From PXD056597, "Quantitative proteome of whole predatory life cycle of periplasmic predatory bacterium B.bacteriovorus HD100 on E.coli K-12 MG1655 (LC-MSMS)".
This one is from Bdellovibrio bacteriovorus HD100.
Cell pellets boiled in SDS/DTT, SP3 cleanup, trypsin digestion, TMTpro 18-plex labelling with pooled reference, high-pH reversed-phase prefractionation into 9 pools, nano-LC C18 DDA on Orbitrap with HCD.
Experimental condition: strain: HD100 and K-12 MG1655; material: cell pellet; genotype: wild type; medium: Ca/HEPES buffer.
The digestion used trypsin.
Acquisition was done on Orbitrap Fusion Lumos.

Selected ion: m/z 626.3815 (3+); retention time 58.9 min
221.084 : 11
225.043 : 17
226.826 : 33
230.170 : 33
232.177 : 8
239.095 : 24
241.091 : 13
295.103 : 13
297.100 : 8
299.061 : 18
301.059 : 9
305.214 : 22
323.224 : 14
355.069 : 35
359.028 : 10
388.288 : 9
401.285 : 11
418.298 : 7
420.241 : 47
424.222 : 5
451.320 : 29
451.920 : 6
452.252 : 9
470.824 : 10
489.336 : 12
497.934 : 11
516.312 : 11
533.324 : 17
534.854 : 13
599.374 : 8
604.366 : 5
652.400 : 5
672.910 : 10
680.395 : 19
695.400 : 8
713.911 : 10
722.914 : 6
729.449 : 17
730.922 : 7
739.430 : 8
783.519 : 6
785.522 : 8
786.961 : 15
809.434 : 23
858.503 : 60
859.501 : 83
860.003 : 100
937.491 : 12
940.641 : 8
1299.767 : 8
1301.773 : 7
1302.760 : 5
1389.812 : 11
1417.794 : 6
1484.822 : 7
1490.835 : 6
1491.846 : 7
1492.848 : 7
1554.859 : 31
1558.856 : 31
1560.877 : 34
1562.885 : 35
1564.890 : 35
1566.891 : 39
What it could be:
- [TMTpro]-DLFEQGK[TMTpro]K[TMTpro] 99%
PTMs: a TMTpro tag on the N-terminus, a TMTpro tag on K7 and a TMTpro tag on K8 | Molecular formula: C67[13C]21H144N14[15N]6O23 | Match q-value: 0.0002 | Neutral mass: 1876.123 Da | Order not fixed by the main ion series: G6-K7
Ions assigned: {"420.241": "b1", "451.320": "y1", "809.434": "b4", "305.214": "whole tag", "680.395": "b3", "533.324": "b2", "729.449": "y7++", "534.854": "y4++", "937.491": "b5", "672.910": "y6++", "470.824": "y3++", "713.911": "b7++", "940.641": "y3", "599.374": "y5++", "652.400": "a3"}